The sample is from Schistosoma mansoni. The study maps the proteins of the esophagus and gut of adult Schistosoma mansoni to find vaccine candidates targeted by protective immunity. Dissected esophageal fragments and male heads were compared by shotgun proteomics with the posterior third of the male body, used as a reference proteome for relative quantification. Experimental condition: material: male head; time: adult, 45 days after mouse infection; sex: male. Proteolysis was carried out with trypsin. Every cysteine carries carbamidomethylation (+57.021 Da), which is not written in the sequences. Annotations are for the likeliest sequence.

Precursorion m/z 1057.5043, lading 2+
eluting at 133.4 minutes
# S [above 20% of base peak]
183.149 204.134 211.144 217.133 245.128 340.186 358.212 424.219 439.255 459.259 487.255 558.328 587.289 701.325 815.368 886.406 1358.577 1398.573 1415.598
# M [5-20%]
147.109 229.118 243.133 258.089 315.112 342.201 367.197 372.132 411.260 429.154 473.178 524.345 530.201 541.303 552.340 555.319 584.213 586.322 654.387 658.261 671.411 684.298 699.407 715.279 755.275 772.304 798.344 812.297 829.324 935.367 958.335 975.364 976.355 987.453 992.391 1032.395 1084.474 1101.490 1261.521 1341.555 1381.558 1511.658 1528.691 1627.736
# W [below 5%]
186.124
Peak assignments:
PL-CO internal: 183.149
y2-H2O: 186.124
y2: 204.134
PL internal: 211.144
a2: 217.133
EV internal: 229.118
LE internal: 243.133
b2: 245.128
PC internal: 258.089
GPC internal: 315.112
PLE internal: 340.186
LEV internal: 342.201
b3: 358.212
y3: 367.197
PCN internal: 372.132
y4: 424.219
GPCN internal: 429.154
PLEV internal: 439.255
a4: 459.259
PCNT internal: 473.178
b4: 487.255
PLEVL internal: 552.340
a5: 558.328
b5: 586.322
PCNTAN internal: 658.261
a6: 671.411
y6-NH3: 684.298
b6: 699.407
y6: 701.325
y7-NH3: 798.344
y7: 815.368
y8: 886.406
y9: 987.453
y10-NH3: 1084.474
y10: 1101.490
y11: 1261.521
y12-NH3: 1341.555
y12: 1358.577
y13-NH3: 1398.573
y13: 1415.598
y14-NH3: 1511.658
y14: 1528.691
Peptide matches:
1) FPLEVLGPCNTANNYGYGK [99%]
Modifications: only the fixed ones
Molecular formula: C95H140N24O29S
Monoisotopic mass: 2112.9939 Da
Error: +0.1 ppm
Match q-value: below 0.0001
Precursor neutral mass: 2112.994 Da